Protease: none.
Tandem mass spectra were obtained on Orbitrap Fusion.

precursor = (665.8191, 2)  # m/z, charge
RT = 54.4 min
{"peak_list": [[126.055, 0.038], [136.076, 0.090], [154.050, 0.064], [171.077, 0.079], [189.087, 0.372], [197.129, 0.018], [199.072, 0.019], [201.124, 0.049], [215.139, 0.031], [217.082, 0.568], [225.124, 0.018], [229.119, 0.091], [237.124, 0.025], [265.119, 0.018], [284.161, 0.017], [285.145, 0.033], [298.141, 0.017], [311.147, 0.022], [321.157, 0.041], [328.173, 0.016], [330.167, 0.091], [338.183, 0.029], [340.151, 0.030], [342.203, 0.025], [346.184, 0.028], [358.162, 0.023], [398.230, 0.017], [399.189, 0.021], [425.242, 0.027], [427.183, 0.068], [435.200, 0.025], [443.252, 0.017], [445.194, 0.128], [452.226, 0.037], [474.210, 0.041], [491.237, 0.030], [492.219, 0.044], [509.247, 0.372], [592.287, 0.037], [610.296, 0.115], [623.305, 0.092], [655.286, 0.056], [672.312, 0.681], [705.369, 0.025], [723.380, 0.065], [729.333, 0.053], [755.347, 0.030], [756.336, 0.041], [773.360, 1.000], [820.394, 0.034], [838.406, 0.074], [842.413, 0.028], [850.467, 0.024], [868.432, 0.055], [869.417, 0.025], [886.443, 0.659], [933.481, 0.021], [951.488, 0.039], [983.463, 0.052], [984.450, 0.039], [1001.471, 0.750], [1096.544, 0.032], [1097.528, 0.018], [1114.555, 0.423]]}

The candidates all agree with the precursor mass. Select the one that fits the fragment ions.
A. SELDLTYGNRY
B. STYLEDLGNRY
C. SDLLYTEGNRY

A

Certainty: 0.99
Peak identities: 136.076 [Y immonium]; 189.087 [a2]; 197.129 [internal-LT-H2O]; 199.072 [b2-H2O]; 201.124 [internal-LD-CO]; 215.139 [internal-LT]; 217.082 [b2]; 229.119 [internal-LD]; 237.124 [internal-TY-CO]; 265.119 [internal-TY]; 321.157 [y2-NH3]; 328.173 [internal-GNR]; 330.167 [b3]; 338.183 [y2]; 340.151 [internal-ELD-H2O]; 342.203 [internal-LDL]; 358.162 [internal-ELD]; 427.183 [b4-H2O]; 435.200 [y3-NH3]; 443.252 [internal-LDLT]; 445.194 [b4]; 452.226 [y3]; 491.237 [y4-H2O]; 492.219 [y4-NH3]; 509.247 [y4]; 655.286 [y5-NH3]; 672.312 [y5]; 755.347 [y6-H2O]; 756.336 [y6-NH3]; 773.360 [y6]; 868.432 [y7-H2O]; 869.417 [y7-NH3]; 886.443 [y7]; 983.463 [y8-H2O]; 984.450 [y8-NH3]; 1001.471 [y8]; 1096.544 [y9-H2O]; 1097.528 [y9-NH3]; 1114.555 [y9]